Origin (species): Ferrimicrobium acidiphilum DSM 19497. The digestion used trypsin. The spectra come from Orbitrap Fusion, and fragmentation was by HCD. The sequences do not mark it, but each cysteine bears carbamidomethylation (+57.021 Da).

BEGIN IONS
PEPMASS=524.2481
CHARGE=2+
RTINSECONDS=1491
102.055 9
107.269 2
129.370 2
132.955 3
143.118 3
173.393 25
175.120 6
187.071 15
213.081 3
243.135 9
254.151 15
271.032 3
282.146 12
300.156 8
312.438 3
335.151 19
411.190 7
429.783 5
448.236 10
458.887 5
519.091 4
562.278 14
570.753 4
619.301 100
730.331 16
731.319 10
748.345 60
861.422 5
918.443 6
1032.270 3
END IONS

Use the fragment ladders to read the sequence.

Precursor record: m/z 524.2481 | charge 2+ | neutral mass 1046.482 Da.

The y series goes from the C-terminus, and its starting value is water plus a proton (19.018):
y1 175.120: +156.102 = R
y2 335.151: +160.031 = C(+57.02)
y3 448.236: +113.085 = L/I
y4 562.278: +114.042 = N
y5 619.301: +57.023 = G
y6 748.345: +129.044 = E
y7 861.422: +113.077 = L/I
y8 918.443: +57.021 = G
Delta mass, final y ion to intact peptide (MH+): 129.05 = E

From the N-terminus, the b series, with one proton (1.007) as its origin:
b ion 187.071: +186.064 = a gap that could be W, or A + D, or E + G
b ion 300.156: +113.085 = L/I

The spectrum is assigned to EGLEGNLCR, calculated mass 1046.481 Da. Telling L from I takes more than these masses.

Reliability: high, 99%
Peaks accounted for: a1 = 102.06 | y1 = 175.12 | b2 = 187.07 | internal LE = 243.14 | b3-H2O = 282.15 | b3 = 300.16 | y2 = 335.15 | b4-H2O = 411.19 | y3 = 448.24 | y4 = 562.28 | y5 = 619.30 | y6-H2O = 730.33 | y6-NH3 = 731.32 | y6 = 748.35 | y7 = 861.42 | y8 = 918.44